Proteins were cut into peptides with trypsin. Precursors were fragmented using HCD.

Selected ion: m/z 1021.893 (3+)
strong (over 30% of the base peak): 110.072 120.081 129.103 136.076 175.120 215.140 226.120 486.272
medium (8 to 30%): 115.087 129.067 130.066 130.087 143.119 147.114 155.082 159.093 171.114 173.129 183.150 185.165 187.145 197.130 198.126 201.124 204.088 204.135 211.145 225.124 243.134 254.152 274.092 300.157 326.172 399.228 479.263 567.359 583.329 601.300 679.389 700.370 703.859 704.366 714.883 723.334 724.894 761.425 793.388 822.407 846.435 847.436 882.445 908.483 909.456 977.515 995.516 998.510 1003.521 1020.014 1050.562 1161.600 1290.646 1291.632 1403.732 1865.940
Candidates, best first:
1. DPLKLPWAELGIDIVIEGTGVFVDGPGAGK - 0.90
Chemical formula: C142H223N33O42
Explained intensity: 41%
Bond coverage: 14 of 29
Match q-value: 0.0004
Precursor neutral mass: 3062.657 Da
Residues the ladder does not order: D1-L3, K4-L5, P6-E9, L10-D13, I14-V15, G18-T19, G20-V21, G25-A28
Assignments:
- 147.114: y1 +K
- 204.135: y2 +G
- 486.272: y6
- 601.300: y7 +D
- 700.370: y8 +V
- 847.436: y9 +F
- 1003.521: y11 +GV
- 1161.600: y13 +GT
- 1290.646: y14 +E
- 1403.732: y15 +I
- 326.172: b3 +DPL
- 567.359: b5 +KL
- 1050.562: b9
- 724.894: b13^2+
- 129.103: y1-H2O
- 130.087: y1-NH3
- 226.120: PGA internal
- 300.157: ELG internal
- 399.228: LGID internal
- 120.081: imm F
- 159.093: imm W